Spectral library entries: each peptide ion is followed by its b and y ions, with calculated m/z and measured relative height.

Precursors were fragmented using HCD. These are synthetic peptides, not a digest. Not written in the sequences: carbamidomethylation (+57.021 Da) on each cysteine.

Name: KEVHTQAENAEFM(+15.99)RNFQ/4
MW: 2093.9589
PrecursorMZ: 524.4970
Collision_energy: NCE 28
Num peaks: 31
147.08 55 y(1)
294.14 12 y(2)
346.51 3 b(9)^3
356.17 3 y(5)^2
357.21 4 b(3)
362.19 5 b(6)^2
370.18 1 b(10)^3
397.71 10 b(7)^2
408.19 3 y(3)
413.20 3 b(11)^3
429.70 18 y(6)^2
462.23 27 b(8)^2
494.27 10 b(4)
511.23 9 b(13)^3
519.25 97 b(9)^2
554.77 100 b(10)^2
563.27 5 b(14)^3
564.29 17 y(4)
601.28 31 b(15)^3
619.29 55 b(11)^2
650.30 16 b(16)^3
692.83 4 b(12)^2
711.32 27 y(5)
723.38 3 b(6)
794.42 12 b(7)
858.39 36 y(6)
901.42 12 b(15)^2
923.46 6 b(8)
987.44 3 y(7)
1037.50 3 b(9)
1108.54 3 b(10)

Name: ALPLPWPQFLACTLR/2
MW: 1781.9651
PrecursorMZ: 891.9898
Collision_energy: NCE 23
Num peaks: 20
185.13 3 b(2)
282.18 28 b(3)
395.27 15 b(4)
492.32 2 b(5)
549.28 1 y(4)
553.29 9 y(9)^2
620.32 2 y(5)
646.33 1 y(10)^2
678.40 8 b(6)
694.86 83 y(11)^2
733.40 1 y(6)
751.40 2 y(12)^2
799.93 100 y(13)^2
856.47 3 y(14)^2
880.47 2 y(7)
1105.58 31 y(9)
1291.66 3 y(10)
1388.71 40 y(11)
1501.80 2 y(12)
1598.85 2 y(13)

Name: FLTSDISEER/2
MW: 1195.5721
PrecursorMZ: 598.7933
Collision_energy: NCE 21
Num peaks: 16
175.12 2 y(1)
261.16 60 b(2)
304.16 3 y(2)
362.21 15 b(3)
433.20 3 y(3)
449.24 1 b(4)
468.72 16 y(8)^2
520.24 17 y(4)
525.26 4 y(9)^2
564.27 6 b(5)
633.32 11 y(5)
677.35 4 b(6)
748.35 11 y(6)
835.38 26 y(7)
936.43 100 y(8)
1049.51 4 y(9)

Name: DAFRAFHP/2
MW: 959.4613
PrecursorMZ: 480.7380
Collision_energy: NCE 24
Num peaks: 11
116.07 42 y(1)
187.07 2 b(2)
253.13 5 y(2)
387.71 1 y(6)^2
423.21 100 b(7)^2
471.24 2 y(4)
490.24 2 b(4)
561.28 2 b(5)
708.35 36 b(6)
774.40 1 y(6)
845.41 60 b(7)

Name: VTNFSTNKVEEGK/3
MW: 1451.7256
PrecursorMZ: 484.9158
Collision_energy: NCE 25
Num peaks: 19
147.11 5 y(1)
201.12 20 b(2)
204.13 8 y(2)
315.17 2 b(3)
333.18 3 y(3)
402.22 1 y(7)^2
452.74 3 y(8)^2
462.22 4 y(4)
496.26 16 b(9)^2
561.29 5 y(5)
569.79 21 y(10)^2
625.31 3 b(11)^2
626.81 94 y(11)^2
653.82 4 b(12)^2
677.34 100 y(12)^2
689.38 1 y(6)
803.43 1 y(7)
904.47 3 y(8)
991.52 6 b(9)

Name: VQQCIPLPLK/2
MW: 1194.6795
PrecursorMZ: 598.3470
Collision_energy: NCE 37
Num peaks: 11
147.11 26 y(1)
228.13 28 b(2)
260.20 11 y(2)
356.19 7 b(3)
357.25 100 y(3)
470.33 4 y(4)
516.22 2 b(4)
567.39 37 y(5)
680.47 6 y(6)
840.50 6 y(7)
968.56 2 y(8)

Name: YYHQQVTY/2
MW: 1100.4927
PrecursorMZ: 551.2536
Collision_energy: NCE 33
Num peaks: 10
182.08 100 y(1)
283.13 66 y(2)
360.66 9 b(5)^2
460.72 7 b(7)^2
464.19 35 b(3)
592.25 29 b(4)
720.31 62 b(5)
819.38 29 b(6)
920.43 14 b(7)
938.44 5 y(7)

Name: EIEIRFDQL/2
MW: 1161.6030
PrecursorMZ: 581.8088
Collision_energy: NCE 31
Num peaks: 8
132.10 26 y(1)
243.13 36 b(2)
641.36 17 b(5)
678.36 34 y(5)
791.44 29 y(6)
903.46 46 b(7)
920.48 100 y(7)
1031.52 17 b(8)

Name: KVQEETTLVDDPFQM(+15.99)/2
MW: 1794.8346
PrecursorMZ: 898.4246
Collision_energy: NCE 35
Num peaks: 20
166.05 58 y(1)
228.17 4 b(2)
294.11 68 y(2)
356.23 10 b(3)
441.18 14 y(3)
465.25 2 b(8)^2
485.27 9 b(4)
514.78 3 b(9)^2
538.23 100 y(4)
614.31 16 b(5)
653.26 10 y(5)
678.34 4 b(12)^2
715.36 12 b(6)
816.41 21 b(7)
867.36 2 y(7)
929.49 40 b(8)
1028.56 23 b(9)
1143.59 15 b(10)
1258.62 29 b(11)
1502.74 3 b(13)

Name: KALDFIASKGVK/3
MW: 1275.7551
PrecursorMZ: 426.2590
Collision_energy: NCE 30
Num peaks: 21
147.11 9 y(1)
200.14 3 b(2)
259.67 5 y(5)^2
295.19 12 y(6)^2
303.20 18 y(3)
313.22 5 b(3)
351.73 5 y(7)^2
425.26 7 y(8)^2
428.25 21 b(4)
431.30 10 y(4)
482.78 6 y(9)^2
518.33 36 y(5)
539.32 7 y(10)^2
574.84 9 y(11)^2
575.32 63 b(5)
589.37 100 y(6)
688.40 14 b(6)
702.45 11 y(7)
759.44 2 b(7)
849.52 4 y(8)
964.55 8 y(9)

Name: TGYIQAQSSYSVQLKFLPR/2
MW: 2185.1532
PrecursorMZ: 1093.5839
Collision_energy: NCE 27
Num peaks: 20
175.12 15 y(1)
272.17 46 y(2)
322.14 91 b(3)
385.26 43 y(3)
435.22 27 b(4)
532.32 37 y(4)
563.28 22 b(5)
634.32 24 b(6)
660.42 24 y(5)
876.48 27 y(15)^2
901.56 22 y(7)
933.02 44 y(16)^2
1087.66 33 y(9)
1250.73 42 y(10)
1337.76 40 y(11)
1424.79 100 y(12)
1552.85 58 y(13)
1623.89 82 y(14)
1751.94 22 y(15)
1801.91 17 b(16)

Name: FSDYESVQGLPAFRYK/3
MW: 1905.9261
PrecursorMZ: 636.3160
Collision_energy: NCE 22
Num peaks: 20
147.11 3 y(1)
235.11 29 b(2)
350.13 12 b(3)
391.22 25 y(6)^2
476.27 4 y(8)^2
513.20 2 b(4)
540.30 7 y(9)^2
589.84 2 y(10)^2
613.35 2 y(4)
633.35 29 y(11)^2
642.24 4 b(5)
684.38 2 y(5)
697.88 38 y(12)^2
779.41 33 y(13)^2
781.44 39 y(6)
836.92 100 y(14)^2
880.44 75 y(15)^2
951.54 4 y(8)
1013.42 10 b(9)
1126.51 1 b(10)

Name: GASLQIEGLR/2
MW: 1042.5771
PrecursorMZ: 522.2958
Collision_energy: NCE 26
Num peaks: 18
129.07 11 b(2)
175.12 9 y(1)
216.10 30 b(3)
288.20 2 y(2)
329.18 21 b(4)
345.22 29 y(3)
358.21 14 y(6)^2
414.75 13 y(7)^2
457.24 10 b(5)
458.27 13 y(8)^2
474.27 50 y(4)
493.79 1 y(9)^2
570.32 6 b(6)
587.35 85 y(5)
699.37 4 b(7)
715.41 100 y(6)
828.49 15 y(7)
915.53 15 y(8)